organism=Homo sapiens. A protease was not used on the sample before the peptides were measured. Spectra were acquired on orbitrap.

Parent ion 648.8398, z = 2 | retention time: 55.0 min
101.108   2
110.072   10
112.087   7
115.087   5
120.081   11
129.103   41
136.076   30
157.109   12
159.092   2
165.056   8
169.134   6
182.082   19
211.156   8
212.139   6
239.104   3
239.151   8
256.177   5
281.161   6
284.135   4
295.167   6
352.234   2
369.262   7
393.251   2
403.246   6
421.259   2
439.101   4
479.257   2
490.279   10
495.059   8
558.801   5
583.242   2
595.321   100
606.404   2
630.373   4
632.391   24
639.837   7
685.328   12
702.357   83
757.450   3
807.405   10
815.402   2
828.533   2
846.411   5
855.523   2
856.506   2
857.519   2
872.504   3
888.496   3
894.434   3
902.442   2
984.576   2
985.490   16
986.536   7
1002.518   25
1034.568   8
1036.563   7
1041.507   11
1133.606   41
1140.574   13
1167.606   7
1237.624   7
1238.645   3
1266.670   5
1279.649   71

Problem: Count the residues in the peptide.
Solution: It contains 11 residues.

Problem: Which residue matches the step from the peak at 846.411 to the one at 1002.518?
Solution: Between the peaks lies a gap of 156.107, matching arginine (R), for which the residue mass is 156.101.

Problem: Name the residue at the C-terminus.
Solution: Tyrosine [Y].

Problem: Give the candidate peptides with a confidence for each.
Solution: RVFSPDGSRLY (prob. 99%)

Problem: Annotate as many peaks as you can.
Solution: 112.087 [imm R-NH3], 120.081 [imm F], 136.076 [imm Y], 182.082 [y1+], 239.151 [b2-NH3+], 256.177 [b2+], 295.167 [y2+], 403.246 [b3+], 490.279 [b4+], 595.321 [y5+], 639.837 [p-H2O++], 685.328 [b6-NH3+], 702.357 [b6+], 807.405 [y7+], 846.411 [b8+], 894.434 [y8+], 985.490 [b9-NH3+], 1002.518 [b9+], 1041.507 [y9+], 1140.574 [y10+]

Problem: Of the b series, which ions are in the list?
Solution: b2, b3, b4, b6, b8 and b9.

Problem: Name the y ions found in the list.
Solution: y1, y2, y5, y7, y8, y9 and y10.

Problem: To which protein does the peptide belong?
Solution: Cyclin-dependent kinase 20 (CDK20, Q8IZL9), residues 150 to 160.